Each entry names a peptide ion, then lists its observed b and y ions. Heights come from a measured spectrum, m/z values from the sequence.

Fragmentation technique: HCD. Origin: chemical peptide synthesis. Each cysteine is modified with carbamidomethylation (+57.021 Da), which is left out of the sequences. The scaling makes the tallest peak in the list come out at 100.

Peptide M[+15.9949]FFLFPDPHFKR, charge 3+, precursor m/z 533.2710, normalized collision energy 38
175.119;19 [y1]
294.174;48 [y4²⁺]
295.111;24 [b2]
303.214;7 [y2]
342.701;85 [y5²⁺]
400.214;3 [y6²⁺]
442.180;28 [b3]
448.741;22 [y7²⁺]
450.282;46 [y3]
522.275;10 [y8²⁺]
555.264;2 [b4]
587.341;29 [y4]
684.394;100 [y5]
799.421;7 [y6]
896.474;19 [y7]
1043.542;5 [y8]

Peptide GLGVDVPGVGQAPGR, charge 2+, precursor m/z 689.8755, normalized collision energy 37
171.113;8 [b2]
175.119;3 [y1]
228.134;10 [b3]
327.203;2 [b4]
329.193;9 [y3]
400.230;4 [y4]
419.730;6 [y9²⁺]
442.230;8 [b5]
541.298;2 [b6]
585.310;10 [y6]
684.379;2 [y7]
741.400;8 [y8]
838.453;100 [y9]
937.521;9 [y10]
1052.548;14 [y11]
1208.638;2 [y13]

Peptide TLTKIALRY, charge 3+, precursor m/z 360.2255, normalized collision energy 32
215.139;8 [b2]
338.182;6 [y2]
382.245;9 [y6²⁺]
432.769;6 [y7²⁺]
451.266;16 [y3]
489.311;3 [y8²⁺]
522.303;71 [y4]
635.388;100 [y5]
763.482;14 [y6]
864.530;5 [y7]

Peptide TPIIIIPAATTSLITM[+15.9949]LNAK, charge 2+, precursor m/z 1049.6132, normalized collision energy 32
199.108;7 [b2]
312.192;51 [b3]
425.276;90 [b4]
445.277;2 [y4]
538.360;95 [b5]
592.312;5 [y5]
651.444;18 [b6]
693.360;14 [y6]
724.395;3 [y14²⁺]
806.444;5 [y7]
919.528;3 [y8]
1006.560;6 [y9]
1107.608;5 [y10]
1208.656;7 [y11]
1279.693;3 [y12]
1350.730;4 [y13]
1447.782;100 [y14]
1560.867;20 [y15]
1673.951;9 [y16]
1787.035;2 [y17]

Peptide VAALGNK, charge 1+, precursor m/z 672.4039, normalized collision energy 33
147.113;12 [y1]
171.113;43 [b2]
242.150;100 [b3]
261.156;39 [y2]
318.177;90 [y3]
355.234;8 [b4]
412.255;5 [b5]
431.261;56 [y4]
502.298;45 [y5]
526.298;5 [b6]
573.336;18 [y6]

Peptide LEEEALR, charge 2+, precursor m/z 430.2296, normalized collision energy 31
175.119;17 [y1]
243.134;21 [b2]
288.203;5 [y2]
359.240;19 [y3]
488.283;23 [y4]
617.325;100 [y5]
746.368;59 [y6]

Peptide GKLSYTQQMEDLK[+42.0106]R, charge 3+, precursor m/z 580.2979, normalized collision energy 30
175.119;19 [y1]
186.124;16 [b2]
345.224;14 [y2]
386.240;4 [b4]
389.708;4 [b7²⁺]
458.309;21 [y3]
549.303;12 [b5]
573.336;58 [y4]
650.351;6 [b6]
702.378;100 [y5]
778.409;19 [b7]
833.419;61 [y6]
906.468;19 [b8]
961.477;22 [y7]

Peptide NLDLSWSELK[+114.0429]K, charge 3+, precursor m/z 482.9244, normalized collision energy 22
147.113;6 [y1]
228.134;57 [b2]
343.161;14 [b3]
359.708;9 [y5²⁺]
389.251;14 [y2]
452.748;15 [y6²⁺]
456.245;5 [b4]
496.264;35 [y7²⁺]
502.335;18 [y3]
543.277;6 [b5]
552.806;23 [y8²⁺]
610.320;100 [y9²⁺]
631.377;29 [y4]
666.862;57 [y10²⁺]
718.409;68 [y5]
904.489;23 [y6]
991.521;26 [y7]

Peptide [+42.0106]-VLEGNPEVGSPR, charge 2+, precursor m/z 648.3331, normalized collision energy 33
175.119;5 [y1]
255.170;40 [b2]
272.172;15 [y2]
359.204;7 [y3]
371.198;16 [y7²⁺]
384.213;15 [b3]
416.225;33 [y4]
428.220;2 [y8²⁺]
441.234;6 [b4]
515.294;22 [y5]
555.277;2 [b5]
577.794;1 [y11²⁺]
644.336;7 [y6]
741.389;100 [y7]
855.432;16 [y8]
912.453;56 [y9]
1041.496;21 [y10]
1154.580;3 [y11]